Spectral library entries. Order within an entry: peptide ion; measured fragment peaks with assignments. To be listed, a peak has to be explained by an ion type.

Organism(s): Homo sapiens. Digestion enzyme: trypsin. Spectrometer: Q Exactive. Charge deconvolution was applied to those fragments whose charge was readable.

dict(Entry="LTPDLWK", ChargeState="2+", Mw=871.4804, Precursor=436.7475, msms={147.112: (485, "y1"), 159.092: (1205, "Imm-W"), 185.091: (577, "PD-CO internal"), 187.143: (3176, "a2"), 213.086: (2298, "PD internal"), 215.139: (1374, "b2"), 326.169: (2993, "PDL internal"), 333.192: (1899, "y2"), 446.275: (806, "y3"), 512.249: (482, "PDLW internal"), 561.305: (1193, "y4"), 658.352: (9999, "y5")})
Confidence in the match: 0.99

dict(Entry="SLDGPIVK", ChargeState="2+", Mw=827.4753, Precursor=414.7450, msms={147.112: (310, "y1"), 155.081: (173, "GP internal"), 173.128: (9999, "a2"), 183.148: (826, "PI-CO internal"), 201.123: (1116, "b2"), 211.143: (297, "PI internal"), 228.172: (144, "y2-H2O"), 229.153: (117, "y2-NH3"), 246.180: (1197, "y2"), 268.164: (289, "GPI internal"), 270.107: (1197, "DGP internal"), 383.190: (1384, "LDGP internal"), 456.314: (156, "y4"), 513.337: (3652, "y5"), 628.363: (7992, "y6")})
Confidence in the match: 0.98

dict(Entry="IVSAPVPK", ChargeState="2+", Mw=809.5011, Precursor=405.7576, msms={147.112: (928, "y1"), 159.075: (101, "SA internal"), 169.097: (130, "AP internal"), 169.133: (1434, "PV-CO internal"), 185.164: (6279, "a2"), 197.128: (1011, "PV internal"), 213.159: (1644, "b2"), 226.155: (1614, "y2-H2O"), 244.165: (9115, "y2"), 256.128: (2027, "SAP internal"), 349.217: (158, "y7^2+"), 355.197: (900, "VSAP internal"), 440.286: (3108, "y4"), 511.322: (340, "y5"), 598.354: (9999, "y6"), 679.415: (243, "y7-H2O"), 697.422: (3193, "y7")})
Confidence in the match: 0.99